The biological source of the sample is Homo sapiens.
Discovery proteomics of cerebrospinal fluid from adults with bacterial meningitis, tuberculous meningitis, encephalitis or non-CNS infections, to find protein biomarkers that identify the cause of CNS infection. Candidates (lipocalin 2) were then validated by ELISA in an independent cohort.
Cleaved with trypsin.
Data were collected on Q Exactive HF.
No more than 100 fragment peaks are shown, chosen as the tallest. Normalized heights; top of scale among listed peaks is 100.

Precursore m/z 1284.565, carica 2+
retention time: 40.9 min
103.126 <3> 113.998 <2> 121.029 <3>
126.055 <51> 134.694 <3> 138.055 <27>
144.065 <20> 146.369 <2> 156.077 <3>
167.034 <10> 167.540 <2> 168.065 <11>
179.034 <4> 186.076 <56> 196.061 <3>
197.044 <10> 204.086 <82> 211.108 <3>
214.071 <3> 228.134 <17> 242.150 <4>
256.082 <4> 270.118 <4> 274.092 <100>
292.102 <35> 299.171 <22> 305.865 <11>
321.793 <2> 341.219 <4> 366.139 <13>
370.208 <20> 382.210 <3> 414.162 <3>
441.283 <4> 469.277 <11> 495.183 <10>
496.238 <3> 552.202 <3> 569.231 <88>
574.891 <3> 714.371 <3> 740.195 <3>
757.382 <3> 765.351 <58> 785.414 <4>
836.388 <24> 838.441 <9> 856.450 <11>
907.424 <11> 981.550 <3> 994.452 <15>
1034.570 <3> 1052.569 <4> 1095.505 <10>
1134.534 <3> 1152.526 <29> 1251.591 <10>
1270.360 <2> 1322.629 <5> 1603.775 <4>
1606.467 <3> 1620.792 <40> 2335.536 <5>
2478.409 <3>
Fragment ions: 138.055 = ox HexNAc fragment; 144.065 = ox HexNAc fragment; 156.077 = y1; 168.065 = ox HexNAc-2H2O; 186.076 = ox HexNAc-H2O; 204.086 = ox HexNAc; 211.108 = b2-NH3; 228.134 = b2; 242.150 = int. AAV; 270.118 = y2; 274.092 = ox NeuAc-H2O; 292.102 = ox NeuAc; 299.171 = b3; 366.139 = ox HexHexNAc; 370.208 = b4; 414.162 = int. PSDN; 441.283 = a5; 469.277 = b5; 496.238 = int. PVPSD; 552.202 = y5-NH3; 569.231 = y5; 714.371 = b8; 765.351 = y7; 785.414 = b9; 836.388 = y8; 838.441 = b10-H2O; 856.450 = b10; 907.424 = y9; 994.452 = y10; 1034.570 = b12-H2O; 1052.569 = b12; 1095.505 = y11; 1152.526 = y12; 1251.591 = y13; 1322.629 = y14; 1620.792 = Y0
Possible peptides: {"VQAAVGTSAAPVPSDNH and O-linked sugar of composition HexNAc1Hex1NeuAc2 (+947.323 Da), position not fixed by the fragments": "90%"}
Observed mass: 2567.115 Da